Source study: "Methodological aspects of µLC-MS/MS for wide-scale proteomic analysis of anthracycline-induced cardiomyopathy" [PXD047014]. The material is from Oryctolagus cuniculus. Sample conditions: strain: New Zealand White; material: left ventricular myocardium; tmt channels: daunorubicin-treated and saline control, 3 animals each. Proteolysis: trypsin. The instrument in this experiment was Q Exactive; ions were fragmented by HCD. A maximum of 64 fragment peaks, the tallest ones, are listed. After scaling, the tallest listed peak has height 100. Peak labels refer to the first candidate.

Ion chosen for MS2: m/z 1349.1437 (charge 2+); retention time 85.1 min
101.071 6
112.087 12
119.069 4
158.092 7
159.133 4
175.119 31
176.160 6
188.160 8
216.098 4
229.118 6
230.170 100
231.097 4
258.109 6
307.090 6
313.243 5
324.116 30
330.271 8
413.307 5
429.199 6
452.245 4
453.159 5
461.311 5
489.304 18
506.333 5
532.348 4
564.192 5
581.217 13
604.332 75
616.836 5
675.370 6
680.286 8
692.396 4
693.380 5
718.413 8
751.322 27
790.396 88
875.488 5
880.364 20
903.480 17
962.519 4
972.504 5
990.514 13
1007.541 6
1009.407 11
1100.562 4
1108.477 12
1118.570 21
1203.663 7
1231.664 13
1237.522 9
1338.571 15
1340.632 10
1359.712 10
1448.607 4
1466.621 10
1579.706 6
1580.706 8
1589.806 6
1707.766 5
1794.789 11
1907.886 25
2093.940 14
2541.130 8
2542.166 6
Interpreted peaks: 101.071 is imm Q, 112.087 is imm R-NH3, 158.092 is y(1)-NH3, 175.119 is y(1), 216.098 is SQ internal, 229.118 is DL internal, 230.170 is tag ion, 231.097 is TE internal, 258.109 is QE internal, 307.090 is y(2)-NH3, 324.116 is y(2), 330.271 is a(1), 429.199 is VEEA internal, 453.159 is y(3), 461.311 is a(2), 489.304 is b(2), 564.192 is y(4)-NH3, 581.217 is y(4), 604.332 is b(3), 675.370 is b(4), 680.286 is y(5), 751.322 is y(6), 790.396 is b(5), 875.488 is a(6), 880.364 is y(7), 903.480 is b(6), 962.519 is a(7), 972.504 is b(7)-H2O, 990.514 is b(7), 1009.407 is y(8), 1100.562 is b(8)-H2O, 1108.477 is y(9), 1118.570 is b(8), 1203.663 is a(9), 1231.664 is b(9), 1237.522 is y(10), 1338.571 is y(11), 1340.632 is precursor-NH3^2, 1359.712 is b(10), 1448.607 is y(12)-H2O, 1466.621 is y(12), 1579.706 is y(13), 1580.706 is y(13) iso1, 1589.806 is b(12), 1707.766 is y(14), 1794.789 is y(15), 1907.886 is y(16), 2093.940 is y(18)
Call: K(tmt)MDADLSQLQTEVEEAVQEC(mmts)R
Probability correct: 99%
PTMs: a TMT 6/10/11-plex tag on K1 and methylthio (MMTS) blocking on C20 | Precursor error: +2.6 ppm | Bonds covered: 19 of 20